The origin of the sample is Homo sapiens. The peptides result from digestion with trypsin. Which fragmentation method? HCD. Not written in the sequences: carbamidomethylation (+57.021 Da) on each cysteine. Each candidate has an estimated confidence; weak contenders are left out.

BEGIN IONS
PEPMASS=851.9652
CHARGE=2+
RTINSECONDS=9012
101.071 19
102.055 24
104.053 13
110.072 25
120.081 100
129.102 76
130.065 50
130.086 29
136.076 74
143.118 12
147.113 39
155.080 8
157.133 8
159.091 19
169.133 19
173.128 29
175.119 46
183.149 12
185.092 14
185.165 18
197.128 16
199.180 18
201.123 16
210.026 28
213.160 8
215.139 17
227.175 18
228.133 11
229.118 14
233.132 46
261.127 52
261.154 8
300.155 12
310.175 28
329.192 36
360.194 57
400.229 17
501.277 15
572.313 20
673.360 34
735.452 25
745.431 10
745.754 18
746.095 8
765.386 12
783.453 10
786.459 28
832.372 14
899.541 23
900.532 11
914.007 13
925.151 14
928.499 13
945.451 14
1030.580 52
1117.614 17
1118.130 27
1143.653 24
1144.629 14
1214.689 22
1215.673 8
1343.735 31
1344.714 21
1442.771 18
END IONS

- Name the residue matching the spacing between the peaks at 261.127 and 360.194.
  The observed gap, 99.067, agrees with the residue mass of valine (V), 99.068.

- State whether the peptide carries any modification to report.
  Yep: oxidation on M1.

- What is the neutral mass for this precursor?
  Take the m/z, subtract 1.00728, multiply what remains by 2, and you get 1701.916 Da.

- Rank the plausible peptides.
  M(ox)LVEAIMLLTATAPGR
Estimated probability: 0.99

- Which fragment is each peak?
  360.19 (b3) | 1030.58 (b9) | 261.13 (b2) | 233.13 (a2) | 175.12 (y1) | 329.19 (y3) | 673.36 (b6) | 1343.74 (y13) | 102.06 (imm(E)) | 1143.65 (y11) | 899.54 (y9) | 1214.69 (y12) | 572.31 (y6) | 400.23 (y4) | 197.13 (b2-CH4SO) | 501.28 (y5) | 104.05 (imm(M)) | 300.16 (int VEA)

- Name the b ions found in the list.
  b2, b3, b6 and b9.